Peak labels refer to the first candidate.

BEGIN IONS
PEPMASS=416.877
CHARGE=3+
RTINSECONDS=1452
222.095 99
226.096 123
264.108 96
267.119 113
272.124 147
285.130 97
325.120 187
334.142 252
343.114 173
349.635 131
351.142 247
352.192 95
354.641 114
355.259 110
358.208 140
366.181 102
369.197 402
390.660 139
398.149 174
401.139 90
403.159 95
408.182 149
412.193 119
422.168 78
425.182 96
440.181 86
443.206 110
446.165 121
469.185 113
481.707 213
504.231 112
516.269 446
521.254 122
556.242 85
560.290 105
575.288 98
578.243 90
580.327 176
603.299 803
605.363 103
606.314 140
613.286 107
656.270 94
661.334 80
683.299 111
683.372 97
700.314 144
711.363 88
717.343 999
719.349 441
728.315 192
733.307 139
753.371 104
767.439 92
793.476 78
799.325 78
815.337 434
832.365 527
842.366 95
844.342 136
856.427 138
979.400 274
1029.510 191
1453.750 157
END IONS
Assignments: [(334.14, "internal AFD"), (369.20, "y3"), (408.18, "y7-NH3++"), (481.71, "y8-NH3++"), (516.27, "y4"), (603.30, "y5"), (700.31, "y6-NH3"), (717.34, "y6"), (815.34, "y7-NH3"), (832.37, "y7")]
Suggested sequence: VVAFDNSFHGR
Estimated confidence: high
Close rivals: none
Formula: C56H81N17O16
Explained intensity: 39%
Bonds covered: 5 of 10
From protein: Aspartate aminotransferase family protein (BKM63_15105, A0A1J7CN00)
Protein positions: 116-126
Order not fixed by the main ion series: V1-F4, H9-R11

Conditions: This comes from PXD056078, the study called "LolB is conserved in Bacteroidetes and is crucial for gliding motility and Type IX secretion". Material from Flavobacterium johnsoniae was analysed. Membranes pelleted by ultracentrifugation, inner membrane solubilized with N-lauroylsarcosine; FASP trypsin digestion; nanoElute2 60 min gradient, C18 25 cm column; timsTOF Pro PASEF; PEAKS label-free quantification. Proteolysis: trypsin. Instrument | timsTOF Pro.